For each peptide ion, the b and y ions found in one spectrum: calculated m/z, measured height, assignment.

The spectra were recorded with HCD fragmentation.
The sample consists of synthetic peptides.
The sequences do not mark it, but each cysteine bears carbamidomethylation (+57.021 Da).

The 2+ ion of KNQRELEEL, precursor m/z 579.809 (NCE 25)
132.102,10.0 y1;
261.145,5.0 y2;
385.219,3.0 b6++;
390.187,5.0 y3;
449.741,27.0 b7++;
503.271,2.0 y4;
514.262,100.0 b8++;
656.347,4.0 b5;
769.432,11.0 b6;
788.415,2.0 y6;
898.474,18.0 b7;
916.473,10.0 y7;
1027.517,4.0 b8;
1030.516,38.0 y8

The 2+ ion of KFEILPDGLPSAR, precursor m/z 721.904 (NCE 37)
175.119,17.0 y1;
246.156,2.0 y2;
276.171,8.0 b2;
405.213,13.0 b3;
406.717,2.0 y8++;
430.241,13.0 y4;
518.297,14.0 b4;
543.325,1.0 y5;
600.346,83.0 y6;
631.381,6.0 b5;
715.373,6.0 y7;
812.426,100.0 y8;
925.510,32.0 y9;
1038.594,15.0 y10;
1167.637,19.0 y11;
1314.705,14.0 y12

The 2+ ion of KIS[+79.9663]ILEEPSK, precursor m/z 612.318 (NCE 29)
147.113,50.7 y1;
234.145,18.7 y2;
242.186,44.0 b2;
331.198,100.0 y3;
460.240,33.3 y4;
589.283,28.0 y5;
702.367,37.3 y6;
764.395,18.7 b6;
815.451,34.7 y7;
893.438,28.0 b7;
982.449,36.0 y8;
1095.533,13.3 y9

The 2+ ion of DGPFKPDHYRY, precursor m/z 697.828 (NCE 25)
182.081,2.0 y1;
270.108,8.0 b3;
338.182,2.0 y2;
417.177,8.0 b4;
489.743,5.0 y7++;
501.246,2.0 y3;
545.272,4.0 b5;
607.291,7.0 b10++;
611.804,12.0 y9++;
638.305,21.0 y4;
640.315,100.0 y10++;
642.325,2.0 b6;
753.331,2.0 y5;
757.352,12.0 b7;
850.384,60.0 y6;
894.410,2.0 b8;
978.479,4.0 y7;
1125.548,2.0 y8

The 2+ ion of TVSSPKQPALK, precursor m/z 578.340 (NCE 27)
147.113,24.0 y1;
201.123,54.0 b2;
260.197,17.0 y2;
288.155,10.0 b3;
375.187,4.0 b4;
391.250,17.0 y7++;
413.227,6.0 b8++;
428.287,28.0 y4;
434.766,17.0 y8++;
448.745,7.0 b9++;
478.282,84.0 y9++;
505.287,2.0 b10++;
527.816,14.0 y10++;
600.335,3.0 b6;
684.440,3.0 y6;
728.394,20.0 b7;
781.493,49.0 y7;
868.525,14.0 y8;
896.484,20.0 b9;
955.557,100.0 y9;
1009.568,21.0 b10

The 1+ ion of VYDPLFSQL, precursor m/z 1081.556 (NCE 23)
260.160,2.0 y2;
347.193,3.0 y3;
378.166,4.0 b3;
475.219,5.0 b4;
494.261,14.0 y4;
588.303,27.0 b5;
607.345,1.0 y5;
704.398,94.0 y6;
735.371,100.0 b6;
819.425,28.0 y7;
822.403,44.0 b7;
950.462,50.0 b8;
982.488,2.0 y8

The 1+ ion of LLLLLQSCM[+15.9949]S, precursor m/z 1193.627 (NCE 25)
227.175,7.0 b2;
253.085,8.0 y2;
340.259,33.0 b3;
413.116,14.0 y3;
453.344,55.0 b4;
500.148,27.0 y4;
566.428,37.0 b5;
628.207,100.0 y5;
694.486,49.0 b6;
741.291,94.0 y6;
781.518,40.0 b7;
854.375,35.0 y7;
941.549,22.0 b8;
967.459,29.0 y8;
1088.584,24.0 b9

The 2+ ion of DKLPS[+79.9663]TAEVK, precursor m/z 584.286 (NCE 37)
147.113,51.0 y1;
244.129,88.0 b2;
246.181,49.0 y2;
357.213,100.0 b3;
375.224,11.0 y3;
406.184,11.0 y7++;
446.261,8.0 y4;
547.309,18.0 y5;
811.360,5.0 y7;
924.444,3.0 y8

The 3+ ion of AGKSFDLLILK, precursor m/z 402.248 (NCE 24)
129.066,3.0 b2;
147.113,44.0 y1;
187.144,5.0 y3++;
243.686,15.0 y4++;
257.161,5.0 b3;
260.197,67.0 y2;
300.228,6.0 y5++;
303.648,24.0 b6++;
344.193,4.0 b4;
360.190,5.0 b7++;
373.281,100.0 y3;
486.365,97.0 y4;
491.261,9.0 b5;
538.839,4.0 y9++;
567.350,32.0 y10++;
599.449,25.0 y5;
606.288,100.0 b6;
714.476,7.0 y6;
719.372,65.0 b7;
832.456,11.0 b8;
861.544,3.0 y7;
945.540,1.0 b9;
948.576,12.0 y8

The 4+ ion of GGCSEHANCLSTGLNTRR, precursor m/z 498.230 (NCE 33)
115.050,14.0 b2;
175.119,12.0 y1;
275.081,8.0 b3;
350.129,1.0 b7++;
358.712,10.0 y6++;
409.236,20.0 y7++;
452.752,100.0 y8++;
487.166,2.0 b9++;
500.588,34.0 y13+++;
509.294,25.0 y9++;
543.602,1.0 y14+++;
572.613,25.0 y15+++;
589.309,25.0 y10++;
625.956,18.0 y16+++;
644.964,3.0 y17+++;
646.330,29.0 y11++;
681.849,45.0 y12++;
699.252,5.0 b7;
750.378,16.0 y13++;
813.294,5.0 b8;
814.900,5.0 y14++;
973.325,2.0 b9